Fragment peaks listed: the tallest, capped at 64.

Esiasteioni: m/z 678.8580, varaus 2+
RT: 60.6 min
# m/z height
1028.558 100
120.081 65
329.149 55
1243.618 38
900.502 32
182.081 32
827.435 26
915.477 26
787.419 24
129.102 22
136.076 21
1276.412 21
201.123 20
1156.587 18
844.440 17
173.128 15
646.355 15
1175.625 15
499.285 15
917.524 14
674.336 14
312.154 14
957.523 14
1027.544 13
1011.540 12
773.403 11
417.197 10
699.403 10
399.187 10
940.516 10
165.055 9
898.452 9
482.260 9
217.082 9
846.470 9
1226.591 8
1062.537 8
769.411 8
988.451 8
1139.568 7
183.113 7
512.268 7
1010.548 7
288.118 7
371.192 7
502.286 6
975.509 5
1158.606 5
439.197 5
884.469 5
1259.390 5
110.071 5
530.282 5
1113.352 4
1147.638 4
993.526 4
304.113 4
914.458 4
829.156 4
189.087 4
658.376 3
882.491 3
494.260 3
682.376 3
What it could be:
- ISESIKELQFY, firm
Elemental formula: C63H97N13O20 | Bonds covered: 10 of 10 | Residues the ladder does not order: none
Peak labels:
- 182.08: y1
- 329.15: y2
- 827.44: y6
- 940.52: y7
- 1027.54: y8
- 1156.59: y9
- 1243.62: y10
- 201.12: b2
- 417.20: b4
- 530.28: b5
- 658.38: b6
- 787.42: b7
- 900.50: b8
- 1028.56: b9
- 1175.63: b10
- 439.20: y3-H2O
- 1139.57: y9-NH3
- 1226.59: y10-NH3
- 183.11: b2-H2O
- 312.15: b3-H2O
- 399.19: b4-H2O
- 512.27: b5-H2O
- 769.41: b7-H2O
- 882.49: b8-H2O
- 1010.55: b9-H2O
- 1011.54: b9-NH3
- 1158.61: b10-NH3
- 173.13: a2
- 502.29: a5
- 1147.64: a10
- 189.09: int SE-CO
- 217.08: int SE
- 304.11: int SES
- 371.19: int ELQ
- 499.29: int KELQ
- 120.08: immonium F
- 136.08: immonium Y

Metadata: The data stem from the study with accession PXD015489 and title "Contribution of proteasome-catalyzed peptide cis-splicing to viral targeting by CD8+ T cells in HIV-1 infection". The analysed material came from Homo sapiens. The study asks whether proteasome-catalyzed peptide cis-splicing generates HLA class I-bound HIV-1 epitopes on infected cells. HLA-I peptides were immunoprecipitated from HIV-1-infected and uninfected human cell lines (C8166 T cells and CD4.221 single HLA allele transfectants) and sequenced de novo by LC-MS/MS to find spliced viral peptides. Sample details: strain: C8166; material: T cell line cells; treatment: uninfected; extract: HLA class I-bound peptides (W6/32 immunoprecipitation). Proteolytic digestion was not part of the sample preparation. Instrument | Orbitrap Fusion Lumos.